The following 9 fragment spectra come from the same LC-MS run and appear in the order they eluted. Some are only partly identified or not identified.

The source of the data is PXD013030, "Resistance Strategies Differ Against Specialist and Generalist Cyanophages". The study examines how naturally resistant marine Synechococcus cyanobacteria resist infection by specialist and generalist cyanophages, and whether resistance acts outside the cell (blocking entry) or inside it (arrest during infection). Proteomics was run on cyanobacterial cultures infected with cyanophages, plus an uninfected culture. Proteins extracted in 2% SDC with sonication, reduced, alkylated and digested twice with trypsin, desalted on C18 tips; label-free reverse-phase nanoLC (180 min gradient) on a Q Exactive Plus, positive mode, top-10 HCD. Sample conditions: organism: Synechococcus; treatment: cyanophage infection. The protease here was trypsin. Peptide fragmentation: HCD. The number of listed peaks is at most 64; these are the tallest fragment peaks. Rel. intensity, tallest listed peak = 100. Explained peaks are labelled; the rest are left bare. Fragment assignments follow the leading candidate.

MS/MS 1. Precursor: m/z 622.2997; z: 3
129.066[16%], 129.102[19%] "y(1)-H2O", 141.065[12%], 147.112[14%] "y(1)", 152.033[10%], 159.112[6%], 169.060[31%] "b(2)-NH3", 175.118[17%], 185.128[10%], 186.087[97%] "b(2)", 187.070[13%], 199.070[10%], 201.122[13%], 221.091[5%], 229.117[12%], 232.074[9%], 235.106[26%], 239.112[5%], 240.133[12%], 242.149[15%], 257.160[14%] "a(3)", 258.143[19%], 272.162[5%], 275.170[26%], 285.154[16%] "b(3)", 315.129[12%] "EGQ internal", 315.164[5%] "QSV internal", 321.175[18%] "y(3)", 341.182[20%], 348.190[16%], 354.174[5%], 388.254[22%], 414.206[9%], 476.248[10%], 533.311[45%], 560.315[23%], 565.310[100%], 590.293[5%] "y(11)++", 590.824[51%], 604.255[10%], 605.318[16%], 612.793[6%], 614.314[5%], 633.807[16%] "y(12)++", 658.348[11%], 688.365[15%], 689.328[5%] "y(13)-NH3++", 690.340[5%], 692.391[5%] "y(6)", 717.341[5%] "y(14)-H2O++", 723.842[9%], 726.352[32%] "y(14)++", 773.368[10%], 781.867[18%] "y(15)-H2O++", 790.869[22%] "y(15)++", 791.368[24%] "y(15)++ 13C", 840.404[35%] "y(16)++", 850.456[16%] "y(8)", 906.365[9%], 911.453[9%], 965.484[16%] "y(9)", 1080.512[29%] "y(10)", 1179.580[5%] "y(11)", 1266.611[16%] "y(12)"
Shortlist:
1. GQVEGQSVDDGTSK[Carbamidomethyl]VSSK 70%

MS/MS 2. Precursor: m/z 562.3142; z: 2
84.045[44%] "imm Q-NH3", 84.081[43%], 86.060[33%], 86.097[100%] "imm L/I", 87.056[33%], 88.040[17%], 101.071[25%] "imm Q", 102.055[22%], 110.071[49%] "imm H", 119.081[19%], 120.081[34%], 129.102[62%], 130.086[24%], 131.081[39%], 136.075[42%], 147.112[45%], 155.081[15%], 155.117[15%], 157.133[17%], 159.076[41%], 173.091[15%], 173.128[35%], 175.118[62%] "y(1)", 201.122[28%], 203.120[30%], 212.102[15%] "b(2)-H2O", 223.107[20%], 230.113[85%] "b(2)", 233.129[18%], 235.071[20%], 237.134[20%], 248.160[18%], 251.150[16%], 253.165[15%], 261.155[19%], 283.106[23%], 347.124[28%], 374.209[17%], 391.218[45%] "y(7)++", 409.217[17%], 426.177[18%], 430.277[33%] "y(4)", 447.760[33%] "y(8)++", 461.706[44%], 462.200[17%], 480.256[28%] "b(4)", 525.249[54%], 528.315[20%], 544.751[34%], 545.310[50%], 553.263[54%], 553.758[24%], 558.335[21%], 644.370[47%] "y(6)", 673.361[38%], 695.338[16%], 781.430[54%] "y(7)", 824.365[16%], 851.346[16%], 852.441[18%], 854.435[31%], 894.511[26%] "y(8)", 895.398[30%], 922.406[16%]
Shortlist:
1. TQIHVN[Deamidated]GVVR 98%
Precursor mass error: -0.6 ppm

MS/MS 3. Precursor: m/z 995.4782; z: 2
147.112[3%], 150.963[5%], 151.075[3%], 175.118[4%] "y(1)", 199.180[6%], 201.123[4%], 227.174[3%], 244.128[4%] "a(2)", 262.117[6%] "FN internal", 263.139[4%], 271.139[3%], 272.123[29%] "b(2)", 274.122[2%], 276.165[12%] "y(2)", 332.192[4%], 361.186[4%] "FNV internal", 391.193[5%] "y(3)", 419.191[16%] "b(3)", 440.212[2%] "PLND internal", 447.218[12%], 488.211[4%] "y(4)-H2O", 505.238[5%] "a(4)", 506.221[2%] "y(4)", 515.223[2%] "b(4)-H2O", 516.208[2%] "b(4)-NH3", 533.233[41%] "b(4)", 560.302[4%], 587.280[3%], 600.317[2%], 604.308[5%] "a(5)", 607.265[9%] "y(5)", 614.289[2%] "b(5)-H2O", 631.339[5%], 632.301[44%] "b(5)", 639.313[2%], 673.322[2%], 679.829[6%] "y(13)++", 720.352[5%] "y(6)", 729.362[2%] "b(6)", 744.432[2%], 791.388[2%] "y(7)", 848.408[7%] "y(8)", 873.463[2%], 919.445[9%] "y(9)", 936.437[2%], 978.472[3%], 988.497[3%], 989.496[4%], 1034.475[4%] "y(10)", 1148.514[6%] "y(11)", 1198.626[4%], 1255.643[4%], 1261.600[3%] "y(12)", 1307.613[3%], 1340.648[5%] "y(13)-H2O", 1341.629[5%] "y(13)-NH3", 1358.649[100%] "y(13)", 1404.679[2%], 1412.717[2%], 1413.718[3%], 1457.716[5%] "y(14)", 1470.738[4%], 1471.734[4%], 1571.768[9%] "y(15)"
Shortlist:
1. [Carbamidomethyl]-VDFNVPLNDAGAITDDTR 70%
2. VD[Carbamidomethyl]FNVPLNDAGAITDDTR 5%
Same sequence; the site is what is uncertain.

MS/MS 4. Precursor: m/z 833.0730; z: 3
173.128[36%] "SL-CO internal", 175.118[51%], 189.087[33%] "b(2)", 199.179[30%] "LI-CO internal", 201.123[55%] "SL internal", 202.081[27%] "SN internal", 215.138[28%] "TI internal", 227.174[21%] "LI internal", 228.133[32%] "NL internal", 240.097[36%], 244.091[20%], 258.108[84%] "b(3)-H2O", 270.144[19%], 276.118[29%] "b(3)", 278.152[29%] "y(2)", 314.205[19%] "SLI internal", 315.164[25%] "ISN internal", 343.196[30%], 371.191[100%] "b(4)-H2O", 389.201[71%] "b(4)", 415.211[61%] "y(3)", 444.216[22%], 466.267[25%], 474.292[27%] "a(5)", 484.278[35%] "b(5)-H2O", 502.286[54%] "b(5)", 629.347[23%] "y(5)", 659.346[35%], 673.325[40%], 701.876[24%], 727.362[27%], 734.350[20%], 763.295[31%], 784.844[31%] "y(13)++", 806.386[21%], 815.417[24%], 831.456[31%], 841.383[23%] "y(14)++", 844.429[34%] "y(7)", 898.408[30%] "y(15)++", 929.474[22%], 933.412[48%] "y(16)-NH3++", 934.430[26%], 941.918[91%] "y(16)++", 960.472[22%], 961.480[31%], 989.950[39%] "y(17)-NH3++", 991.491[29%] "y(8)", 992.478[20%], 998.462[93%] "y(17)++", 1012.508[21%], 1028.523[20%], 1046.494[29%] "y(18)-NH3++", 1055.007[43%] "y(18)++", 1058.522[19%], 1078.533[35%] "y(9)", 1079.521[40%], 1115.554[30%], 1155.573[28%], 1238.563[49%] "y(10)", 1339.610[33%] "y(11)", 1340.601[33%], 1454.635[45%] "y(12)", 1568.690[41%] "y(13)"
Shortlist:
1. TSSLIISNLNN[Deamidated]TC[Carbamidomethyl]SFTNTIHMK 85%
2. TSSLIISNLN[Deamidated]NTC[Carbamidomethyl]SFTNTIHMK 15%
Same sequence; the site is what is uncertain.
Precursor mass error: -0.7 ppm

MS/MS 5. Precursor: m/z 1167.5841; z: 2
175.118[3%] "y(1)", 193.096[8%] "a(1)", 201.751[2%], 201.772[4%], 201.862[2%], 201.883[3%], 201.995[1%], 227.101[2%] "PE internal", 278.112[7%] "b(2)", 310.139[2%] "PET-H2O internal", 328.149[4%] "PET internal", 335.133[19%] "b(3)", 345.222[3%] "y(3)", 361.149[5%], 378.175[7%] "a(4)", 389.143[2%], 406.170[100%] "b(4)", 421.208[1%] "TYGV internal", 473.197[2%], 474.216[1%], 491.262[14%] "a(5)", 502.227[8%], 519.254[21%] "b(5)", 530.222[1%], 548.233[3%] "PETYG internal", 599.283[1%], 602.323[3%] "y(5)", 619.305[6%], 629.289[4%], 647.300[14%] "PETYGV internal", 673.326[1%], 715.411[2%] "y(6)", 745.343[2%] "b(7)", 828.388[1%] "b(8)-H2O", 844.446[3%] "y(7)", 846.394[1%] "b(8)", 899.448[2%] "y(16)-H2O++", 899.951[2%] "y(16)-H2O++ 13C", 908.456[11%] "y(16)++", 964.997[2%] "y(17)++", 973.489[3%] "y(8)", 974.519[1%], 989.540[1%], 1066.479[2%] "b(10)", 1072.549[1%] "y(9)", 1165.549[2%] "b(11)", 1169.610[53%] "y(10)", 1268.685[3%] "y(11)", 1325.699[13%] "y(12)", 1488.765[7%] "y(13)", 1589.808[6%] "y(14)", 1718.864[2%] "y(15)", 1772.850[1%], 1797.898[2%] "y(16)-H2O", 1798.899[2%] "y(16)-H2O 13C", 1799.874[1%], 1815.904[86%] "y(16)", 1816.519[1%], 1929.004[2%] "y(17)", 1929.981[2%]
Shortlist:
1. [Carbamidomethyl]-YGGAIPETYGVPVEEIQEGIR 70%

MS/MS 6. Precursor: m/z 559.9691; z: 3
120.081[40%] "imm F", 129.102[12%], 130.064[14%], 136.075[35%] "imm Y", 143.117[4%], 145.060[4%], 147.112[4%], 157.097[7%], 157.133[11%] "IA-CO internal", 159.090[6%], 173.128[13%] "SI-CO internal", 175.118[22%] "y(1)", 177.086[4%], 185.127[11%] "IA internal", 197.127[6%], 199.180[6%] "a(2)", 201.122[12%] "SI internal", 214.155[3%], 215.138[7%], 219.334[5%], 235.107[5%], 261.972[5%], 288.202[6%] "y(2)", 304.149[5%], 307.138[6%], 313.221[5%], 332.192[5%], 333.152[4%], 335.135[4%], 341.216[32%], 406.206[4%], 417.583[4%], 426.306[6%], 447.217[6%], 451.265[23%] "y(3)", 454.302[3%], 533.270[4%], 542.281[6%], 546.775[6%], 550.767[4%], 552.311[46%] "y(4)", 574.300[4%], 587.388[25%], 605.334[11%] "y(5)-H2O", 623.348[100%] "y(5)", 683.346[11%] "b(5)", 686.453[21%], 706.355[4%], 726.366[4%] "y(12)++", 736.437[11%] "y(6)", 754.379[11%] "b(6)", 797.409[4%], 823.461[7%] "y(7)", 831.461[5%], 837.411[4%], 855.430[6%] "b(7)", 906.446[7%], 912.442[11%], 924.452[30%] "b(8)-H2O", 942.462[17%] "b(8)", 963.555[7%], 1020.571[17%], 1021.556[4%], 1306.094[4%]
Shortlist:
1. LLDH[Carbamidomethyl]FATSIATYLR 50%
2. LLD[Carbamidomethyl]HFATSIATYLR 10%
3. [Carbamidomethyl]-LLDHFATSIATYLR 10%
Same sequence; the site is what is uncertain.

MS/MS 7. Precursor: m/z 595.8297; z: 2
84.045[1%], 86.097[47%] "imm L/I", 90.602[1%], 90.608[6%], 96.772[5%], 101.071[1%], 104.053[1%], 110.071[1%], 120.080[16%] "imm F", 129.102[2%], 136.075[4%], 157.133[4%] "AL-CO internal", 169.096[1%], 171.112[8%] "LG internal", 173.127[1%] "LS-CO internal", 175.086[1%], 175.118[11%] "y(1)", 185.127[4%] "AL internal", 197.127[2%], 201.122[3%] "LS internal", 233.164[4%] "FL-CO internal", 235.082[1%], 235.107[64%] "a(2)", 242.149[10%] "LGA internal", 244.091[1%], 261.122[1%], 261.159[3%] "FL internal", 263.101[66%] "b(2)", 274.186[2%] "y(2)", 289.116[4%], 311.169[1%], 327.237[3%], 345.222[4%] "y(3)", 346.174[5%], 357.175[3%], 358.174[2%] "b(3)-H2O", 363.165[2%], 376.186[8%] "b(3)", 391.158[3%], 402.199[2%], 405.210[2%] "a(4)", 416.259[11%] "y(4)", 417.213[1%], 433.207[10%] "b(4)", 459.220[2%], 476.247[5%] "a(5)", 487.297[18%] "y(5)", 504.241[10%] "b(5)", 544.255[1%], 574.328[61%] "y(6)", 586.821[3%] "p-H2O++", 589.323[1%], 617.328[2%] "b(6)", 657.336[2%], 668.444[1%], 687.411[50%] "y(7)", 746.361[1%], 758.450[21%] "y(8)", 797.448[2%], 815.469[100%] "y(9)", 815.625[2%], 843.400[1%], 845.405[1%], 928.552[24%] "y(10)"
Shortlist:
1. DFLGALSAAAVR 99%
Precursor mass error: -0.6 ppm

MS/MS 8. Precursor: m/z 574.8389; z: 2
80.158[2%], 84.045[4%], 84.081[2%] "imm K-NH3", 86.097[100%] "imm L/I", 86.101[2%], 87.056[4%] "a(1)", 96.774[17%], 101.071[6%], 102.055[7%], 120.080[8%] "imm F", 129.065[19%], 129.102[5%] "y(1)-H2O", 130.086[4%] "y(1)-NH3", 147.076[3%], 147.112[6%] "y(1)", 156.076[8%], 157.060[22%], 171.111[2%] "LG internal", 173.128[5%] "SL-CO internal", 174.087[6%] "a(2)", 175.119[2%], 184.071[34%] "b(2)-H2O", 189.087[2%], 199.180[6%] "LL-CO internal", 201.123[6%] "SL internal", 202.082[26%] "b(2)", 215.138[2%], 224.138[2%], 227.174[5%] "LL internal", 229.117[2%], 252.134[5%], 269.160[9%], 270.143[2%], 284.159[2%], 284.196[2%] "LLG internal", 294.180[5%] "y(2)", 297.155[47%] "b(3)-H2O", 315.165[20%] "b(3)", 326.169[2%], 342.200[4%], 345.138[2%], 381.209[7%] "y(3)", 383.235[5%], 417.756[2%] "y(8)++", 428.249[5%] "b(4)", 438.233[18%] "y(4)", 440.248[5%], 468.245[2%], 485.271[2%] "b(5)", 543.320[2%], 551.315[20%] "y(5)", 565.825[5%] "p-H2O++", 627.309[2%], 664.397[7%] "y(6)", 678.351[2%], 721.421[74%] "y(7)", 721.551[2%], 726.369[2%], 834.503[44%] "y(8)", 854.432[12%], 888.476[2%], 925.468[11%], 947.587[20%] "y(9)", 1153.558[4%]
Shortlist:
1. [Carbamidomethyl]-GSLLGIIGSFK 65%

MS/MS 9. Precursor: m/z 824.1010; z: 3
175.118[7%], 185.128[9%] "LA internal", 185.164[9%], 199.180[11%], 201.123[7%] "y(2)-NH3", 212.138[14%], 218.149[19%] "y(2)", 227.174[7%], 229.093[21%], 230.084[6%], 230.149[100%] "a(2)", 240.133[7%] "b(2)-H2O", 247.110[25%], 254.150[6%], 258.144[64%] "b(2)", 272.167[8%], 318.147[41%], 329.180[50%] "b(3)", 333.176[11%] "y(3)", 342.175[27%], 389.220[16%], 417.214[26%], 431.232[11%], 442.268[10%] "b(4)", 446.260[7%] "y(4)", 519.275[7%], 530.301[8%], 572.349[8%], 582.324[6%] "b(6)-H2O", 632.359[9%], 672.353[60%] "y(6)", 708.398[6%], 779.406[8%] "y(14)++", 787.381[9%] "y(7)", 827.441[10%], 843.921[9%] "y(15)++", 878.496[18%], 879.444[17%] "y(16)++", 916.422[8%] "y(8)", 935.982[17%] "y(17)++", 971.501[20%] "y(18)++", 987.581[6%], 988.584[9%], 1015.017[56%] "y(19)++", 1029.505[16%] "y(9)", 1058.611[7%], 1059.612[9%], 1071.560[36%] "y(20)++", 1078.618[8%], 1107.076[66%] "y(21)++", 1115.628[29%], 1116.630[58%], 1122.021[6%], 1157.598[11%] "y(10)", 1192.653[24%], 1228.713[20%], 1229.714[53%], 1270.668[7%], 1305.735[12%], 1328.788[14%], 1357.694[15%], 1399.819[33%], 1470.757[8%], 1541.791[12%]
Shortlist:
1. [Carbamidomethyl]-SLALSALAEAESLKIEDPEIDAK 65%